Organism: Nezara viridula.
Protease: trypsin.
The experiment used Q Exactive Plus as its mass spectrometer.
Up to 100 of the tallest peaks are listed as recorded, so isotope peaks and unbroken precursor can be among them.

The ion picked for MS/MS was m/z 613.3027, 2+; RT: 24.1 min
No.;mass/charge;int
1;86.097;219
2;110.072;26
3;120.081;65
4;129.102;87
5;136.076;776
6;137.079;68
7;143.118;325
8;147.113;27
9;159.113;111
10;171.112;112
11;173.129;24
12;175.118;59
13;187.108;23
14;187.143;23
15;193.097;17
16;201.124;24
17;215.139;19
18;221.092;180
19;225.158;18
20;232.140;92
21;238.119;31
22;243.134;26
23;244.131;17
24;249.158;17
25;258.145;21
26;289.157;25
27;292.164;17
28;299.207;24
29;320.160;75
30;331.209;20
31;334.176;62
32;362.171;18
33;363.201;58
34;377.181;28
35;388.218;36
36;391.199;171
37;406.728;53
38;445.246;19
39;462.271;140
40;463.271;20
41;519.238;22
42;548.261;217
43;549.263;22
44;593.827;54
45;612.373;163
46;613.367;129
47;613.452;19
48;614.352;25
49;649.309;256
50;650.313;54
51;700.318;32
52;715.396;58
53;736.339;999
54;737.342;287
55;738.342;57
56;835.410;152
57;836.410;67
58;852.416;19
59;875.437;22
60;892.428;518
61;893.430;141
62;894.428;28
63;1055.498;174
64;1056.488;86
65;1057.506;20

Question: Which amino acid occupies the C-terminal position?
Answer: Arginine, symbol R.

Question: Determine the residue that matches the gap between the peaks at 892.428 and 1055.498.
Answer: The interval measures 163.070 and matches tyrosine (Y), residue mass 163.063.

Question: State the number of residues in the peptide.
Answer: Length: 12 residues.

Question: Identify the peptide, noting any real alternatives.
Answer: GIYGVSTGC(cam)VGR
Conf.: very high, 99%

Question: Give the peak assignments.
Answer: 86.097 imm. L/I | 136.076 imm. Y | 137.079 imm. Y+i | 143.118 a2 | 159.113 internal VS-28 | 171.112 b2 | 175.118 y1 | 187.108 internal VS | 193.097 internal YG-28 | 221.092 internal YG | 232.140 y2 | 244.131 internal GVS | 320.160 internal YGV | 331.209 y3 | 334.176 b3 | 363.201 a4 | 391.199 b4 | 519.238 y10-18(2+) | 548.261 y5 | 549.263 y5+i | 649.309 y6 | 650.313 y6+i | 736.339 y7 | 737.342 y7+i | 738.342 y7+2i | 835.410 y8 | 836.410 y8+i | 892.428 y9 | 893.430 y9+i | 894.428 y9+2i | 1055.498 y10